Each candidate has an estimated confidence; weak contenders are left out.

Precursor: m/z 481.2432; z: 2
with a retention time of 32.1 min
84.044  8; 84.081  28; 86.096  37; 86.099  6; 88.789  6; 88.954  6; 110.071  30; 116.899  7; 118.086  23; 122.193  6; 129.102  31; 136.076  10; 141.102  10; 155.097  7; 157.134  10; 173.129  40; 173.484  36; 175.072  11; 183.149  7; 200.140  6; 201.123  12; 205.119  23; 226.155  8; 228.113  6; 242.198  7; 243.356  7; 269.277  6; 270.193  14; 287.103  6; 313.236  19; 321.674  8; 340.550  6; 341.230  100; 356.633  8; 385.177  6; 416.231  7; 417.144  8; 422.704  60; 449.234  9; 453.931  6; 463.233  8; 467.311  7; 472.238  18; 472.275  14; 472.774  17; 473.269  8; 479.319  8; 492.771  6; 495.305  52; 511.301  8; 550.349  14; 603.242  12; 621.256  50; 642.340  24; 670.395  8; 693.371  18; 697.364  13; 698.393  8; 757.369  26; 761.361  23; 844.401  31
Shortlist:
1. RLAPGM[Oxidation]DSV [secure]
Modifications: oxidation on M6 | Chemical formula: C39H68N12O14S | Mass error: +2.1 ppm | Bonds covered: 6 of 8 | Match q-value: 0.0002 | Protein's organism: Homo sapiens
Assignments: 341.230: b3, 422.704: b8++, 495.305: b5, 621.256: y6, 86.096: imm(L/I), 844.401: b8, 757.369: b7, 642.340: b6, 118.086: y1, 205.119: y2, 313.236: a3, 472.238: precursor-H2O++, 693.371: b7-CH4SO, 270.193: b2, 603.242: y6-H2O, 321.674: b6++, 417.144: internal-PGM[Oxidation]D, 467.311: a5, 242.198: a2

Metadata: The sample is from Homo sapiens. HLA-I complexes from SK-N-MC/HLA-A*02:01 cells were immunoprecipitated (bb7.2 then w6/32) and acid-eluted. Peptides were fractionated on monolithic C18 RP-HPLC into pools, then analysed label-free on an Orbitrap Fusion. Sample details: run type: fraction series; strain: SK-N-MC expressing HLA-A*02:01; material: cells; health: Ewing sarcoma; treatment: interferon gamma; dose: 100 IU/mL; time: 24 h; extract: HLA class I peptides (bb7.2 immunoprecipitation); fraction: 5. Digestion enzyme: none used. Run on Orbitrap Fusion, fragmented with HCD.